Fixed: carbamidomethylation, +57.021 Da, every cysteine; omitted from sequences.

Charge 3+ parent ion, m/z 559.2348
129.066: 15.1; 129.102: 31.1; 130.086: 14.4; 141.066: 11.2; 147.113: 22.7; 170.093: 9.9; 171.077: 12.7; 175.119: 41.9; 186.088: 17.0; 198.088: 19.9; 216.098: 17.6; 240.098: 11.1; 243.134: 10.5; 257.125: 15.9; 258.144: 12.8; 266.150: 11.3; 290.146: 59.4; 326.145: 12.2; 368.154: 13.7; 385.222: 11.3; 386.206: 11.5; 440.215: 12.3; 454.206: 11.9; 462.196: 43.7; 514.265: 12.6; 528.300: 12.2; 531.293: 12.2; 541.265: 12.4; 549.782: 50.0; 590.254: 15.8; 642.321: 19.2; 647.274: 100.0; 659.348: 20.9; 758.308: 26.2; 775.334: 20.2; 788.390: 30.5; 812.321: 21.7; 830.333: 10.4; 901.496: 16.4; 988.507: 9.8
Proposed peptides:
1) GGAGTQGGDEAQGQGDDR: 0.90
Mods: none
Molecular formula: C62H98N24O31
Precursor mass error: -0.2 ppm
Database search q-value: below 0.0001
Protein: E3 ubiquitin-protein ligase TRIM56 (Trim56, Q80VI1)
Residues: 383-400
Species: Mus musculus
Neutral mass: 1674.683 Da
Residues the ladder does not order: G1-A3, G4-E10, G15-D16
Annotation:
m/z 129.066: internal-GA
m/z 175.119: y1
m/z 186.088: b3
m/z 257.125: internal-AQG
m/z 290.146: y2
m/z 326.145: b5-H2O
m/z 454.206: b6-H2O
m/z 462.196: y4
m/z 590.254: y5
m/z 647.274: y6
m/z 758.308: y7-NH3
m/z 775.334: y7
m/z 812.321: b10-H2O
m/z 830.333: b10
Likely co-fragmented peptide: QSLEQQQQK (2+, m/z 558.79): y1 147.113, b2 216.098, y4 531.293, y5 659.348, y6 788.390, y8 988.507

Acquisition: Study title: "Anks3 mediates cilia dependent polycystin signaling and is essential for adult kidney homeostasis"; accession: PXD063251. Derived from Mus musculus. Recorded for this sample: strain: Pkd1 flox/flox; Pax8rtTA; TetOCre; material: primary kidney cell culture; extract: anti-Anks3 immunoprecipitate, 75 kDa gel band. The protease used was trypsin. Which instrument? Q Exactive Plus.